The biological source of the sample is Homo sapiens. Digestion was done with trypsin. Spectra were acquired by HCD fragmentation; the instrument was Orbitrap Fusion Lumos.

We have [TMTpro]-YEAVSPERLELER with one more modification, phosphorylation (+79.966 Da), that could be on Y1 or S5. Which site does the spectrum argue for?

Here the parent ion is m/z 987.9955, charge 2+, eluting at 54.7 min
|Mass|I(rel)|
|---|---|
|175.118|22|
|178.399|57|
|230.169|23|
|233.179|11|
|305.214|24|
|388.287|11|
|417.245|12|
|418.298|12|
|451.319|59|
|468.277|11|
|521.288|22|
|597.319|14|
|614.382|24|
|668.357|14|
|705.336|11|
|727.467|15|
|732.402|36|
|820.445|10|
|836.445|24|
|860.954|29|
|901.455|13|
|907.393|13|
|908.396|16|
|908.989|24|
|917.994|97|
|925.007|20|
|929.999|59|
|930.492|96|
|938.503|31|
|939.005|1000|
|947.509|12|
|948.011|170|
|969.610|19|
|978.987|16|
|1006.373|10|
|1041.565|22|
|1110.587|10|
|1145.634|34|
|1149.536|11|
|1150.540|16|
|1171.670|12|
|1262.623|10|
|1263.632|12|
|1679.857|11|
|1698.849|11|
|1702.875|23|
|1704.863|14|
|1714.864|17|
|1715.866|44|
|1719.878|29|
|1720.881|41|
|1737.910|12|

S5, not Y1, is consistent with b1 at 468.277, b2 at 597.319 and b3 at 668.357. The modification is on S5: [TMTpro]-YEAVS[Phospho]PERLELER.

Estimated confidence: 99%
Fragment ions: prec-H3PO4²⁺ at 939.005; intact tag at 305.214; b5-H3PO4 at 836.445; y1 at 175.118; y8²⁺ at 521.288; y8 at 1041.565; prec-H2O²⁺ at 978.987; b3 at 668.357; b2 at 597.319; y3 at 417.245; b1 at 468.277; y9-H3PO4 at 1110.587